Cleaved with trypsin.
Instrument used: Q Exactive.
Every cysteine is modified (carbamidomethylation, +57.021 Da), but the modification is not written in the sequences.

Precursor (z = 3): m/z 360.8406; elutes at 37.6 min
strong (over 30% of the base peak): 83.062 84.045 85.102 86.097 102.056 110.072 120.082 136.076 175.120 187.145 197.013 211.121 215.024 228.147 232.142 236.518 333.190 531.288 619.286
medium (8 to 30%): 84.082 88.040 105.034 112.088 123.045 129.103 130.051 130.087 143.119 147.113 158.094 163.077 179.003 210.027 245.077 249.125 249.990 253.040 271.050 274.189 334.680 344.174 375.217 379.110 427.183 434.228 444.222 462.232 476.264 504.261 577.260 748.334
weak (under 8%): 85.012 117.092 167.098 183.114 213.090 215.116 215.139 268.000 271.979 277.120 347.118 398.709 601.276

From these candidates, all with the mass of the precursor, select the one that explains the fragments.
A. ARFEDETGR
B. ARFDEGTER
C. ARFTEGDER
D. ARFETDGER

A = ARFEDETGR. Matched b and y ion counts: 11 for A, 6 for B, 5 for C and 6 for D.

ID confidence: confident
Annotated peaks:
175.12 → y1
232.14 → y2
333.19 → y3
167.10 → y3^2+
462.23 → y4
577.26 → y5
228.15 → b2
375.22 → b3
504.26 → b4
619.29 → b5
748.33 → b6
158.09 → y1-NH3
215.12 → y2-NH3
444.22 → y4-H2O
211.12 → b2-NH3
601.28 → b5-H2O
476.26 → a4
84.05 → imm. E-H2O
88.04 → imm. D
102.06 → imm. E
112.09 → imm. R-NH3
120.08 → imm. F